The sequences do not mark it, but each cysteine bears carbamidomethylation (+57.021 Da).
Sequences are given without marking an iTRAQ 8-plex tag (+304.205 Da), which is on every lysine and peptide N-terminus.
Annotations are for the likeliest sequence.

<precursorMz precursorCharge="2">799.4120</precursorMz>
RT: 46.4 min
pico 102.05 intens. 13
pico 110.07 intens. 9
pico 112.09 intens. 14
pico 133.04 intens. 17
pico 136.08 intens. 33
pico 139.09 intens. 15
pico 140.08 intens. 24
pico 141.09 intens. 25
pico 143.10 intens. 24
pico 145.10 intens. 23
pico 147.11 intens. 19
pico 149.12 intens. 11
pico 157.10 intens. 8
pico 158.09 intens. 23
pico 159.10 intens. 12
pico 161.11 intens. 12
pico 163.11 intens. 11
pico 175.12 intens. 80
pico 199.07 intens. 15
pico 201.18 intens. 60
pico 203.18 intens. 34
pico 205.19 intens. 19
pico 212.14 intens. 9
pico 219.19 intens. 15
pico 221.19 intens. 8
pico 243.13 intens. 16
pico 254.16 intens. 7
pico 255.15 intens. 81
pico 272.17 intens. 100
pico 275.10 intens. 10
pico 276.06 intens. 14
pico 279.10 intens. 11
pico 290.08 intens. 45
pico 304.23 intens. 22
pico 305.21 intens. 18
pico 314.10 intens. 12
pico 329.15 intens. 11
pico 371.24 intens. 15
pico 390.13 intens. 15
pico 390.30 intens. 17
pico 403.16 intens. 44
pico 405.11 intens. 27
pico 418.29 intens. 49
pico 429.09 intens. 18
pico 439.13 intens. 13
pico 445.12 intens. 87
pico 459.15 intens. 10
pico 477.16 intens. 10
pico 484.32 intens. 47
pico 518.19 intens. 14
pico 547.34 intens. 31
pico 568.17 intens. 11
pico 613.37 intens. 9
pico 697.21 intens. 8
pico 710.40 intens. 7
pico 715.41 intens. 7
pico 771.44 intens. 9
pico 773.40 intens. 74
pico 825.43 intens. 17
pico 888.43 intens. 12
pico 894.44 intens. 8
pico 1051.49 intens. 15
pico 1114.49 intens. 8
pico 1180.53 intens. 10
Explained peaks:
* 175.12 = y1 +R
* 272.17 = y2 +P
* 371.24 = y3 +V
* 484.32 = y4 +L
* 613.37 = y5 +E
* 773.40 = y6 +C
* 888.43 = y7 +D
* 1051.49 = y8 +Y
* 1180.53 = y9 +E
* 418.29 = b1 +I
* 547.34 = b2 +E
* 710.40 = b3 +Y
* 825.43 = b4 +D
* 158.09 = y1-NH3
* 254.16 = y2-H2O
* 255.15 = y2-NH3
* 390.30 = a1
* 243.13 = internal EL
* 276.06 = internal DC
* 279.10 = internal YD
* 290.08 = internal CE
* 403.16 = internal CEL
* 405.11 = internal DCE
* 439.13 = internal YDC
* 518.19 = internal DCEL
* 568.17 = internal EYDC
* 102.05 = immonium E
* 112.09 = immonium R-NH3
* 133.04 = immonium C(cam)
* 136.08 = immonium Y
* 305.21 = tag ion
Proposed peptides: {"IEYDCELVPR": "99%"}
Modified residues: only the fixed ones | Chemical formula: C63[13C]7H112N17[15N]O22S | Calculated mass: 1596.8124 Da | Error: -1.9 ppm | Matched intensity: 60% | Bond coverage: 9 of 9 | Precursor neutral mass: 1596.809 Da | Order taken from the database: none

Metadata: The material is from Rattus rattus. Experimental condition: material: INS-1E insulinoma cells; strain: INS-1E. Enzymatic digestion was performed using trypsin. The spectra come from LTQ Orbitrap Velos, and fragmentation was by HCD.